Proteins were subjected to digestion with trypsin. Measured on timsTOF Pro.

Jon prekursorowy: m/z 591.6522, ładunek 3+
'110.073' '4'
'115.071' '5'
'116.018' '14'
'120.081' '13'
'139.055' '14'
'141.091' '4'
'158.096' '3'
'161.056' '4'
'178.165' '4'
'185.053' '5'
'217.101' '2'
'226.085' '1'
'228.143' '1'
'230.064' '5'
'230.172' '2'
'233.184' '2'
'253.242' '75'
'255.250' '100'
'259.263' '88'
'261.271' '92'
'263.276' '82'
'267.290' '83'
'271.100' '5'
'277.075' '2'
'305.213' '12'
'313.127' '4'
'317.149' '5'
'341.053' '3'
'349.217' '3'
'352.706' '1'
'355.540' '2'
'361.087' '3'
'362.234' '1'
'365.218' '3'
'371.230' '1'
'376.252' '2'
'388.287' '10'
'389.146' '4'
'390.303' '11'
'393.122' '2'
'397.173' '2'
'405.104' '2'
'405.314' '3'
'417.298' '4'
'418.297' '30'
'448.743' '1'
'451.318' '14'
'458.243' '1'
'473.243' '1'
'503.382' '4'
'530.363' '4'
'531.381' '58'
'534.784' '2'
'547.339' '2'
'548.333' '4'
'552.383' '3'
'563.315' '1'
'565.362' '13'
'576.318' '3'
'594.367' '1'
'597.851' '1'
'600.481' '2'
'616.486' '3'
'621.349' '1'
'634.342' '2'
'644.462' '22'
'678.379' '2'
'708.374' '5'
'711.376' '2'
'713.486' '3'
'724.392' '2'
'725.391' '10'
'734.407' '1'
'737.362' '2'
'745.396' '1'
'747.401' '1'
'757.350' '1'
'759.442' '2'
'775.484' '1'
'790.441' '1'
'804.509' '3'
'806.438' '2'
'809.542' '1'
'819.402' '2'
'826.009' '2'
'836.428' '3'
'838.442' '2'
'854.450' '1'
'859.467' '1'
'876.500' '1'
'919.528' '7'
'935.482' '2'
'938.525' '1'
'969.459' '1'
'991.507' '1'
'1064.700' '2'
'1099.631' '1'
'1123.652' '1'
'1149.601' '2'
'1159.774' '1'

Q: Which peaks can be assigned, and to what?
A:
* 451.318 = y1
* 565.362 = y2
* 725.391 = y3
* 969.459 = y5
* 418.297 = b1
* 531.381 = b2
* 644.462 = b3
* 919.528 = b5
* 548.333 = y2-NH3
* 836.428 = y4-H2O
* 390.303 = a1
* 503.382 = a2
* 305.213 = intact tag

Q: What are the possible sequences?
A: [TMTpro]-LILC[Carbamidomethyl]DEC[Carbamidomethyl]NK[TMTpro] 99%

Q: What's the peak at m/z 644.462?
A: The peak at m/z 644.462 belongs to b3, i.e. the first 3 residues (LIL), charge 1+.

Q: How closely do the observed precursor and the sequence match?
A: Error -6.2 ppm vs. calculated m/z 591.6559.

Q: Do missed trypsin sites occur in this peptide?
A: No.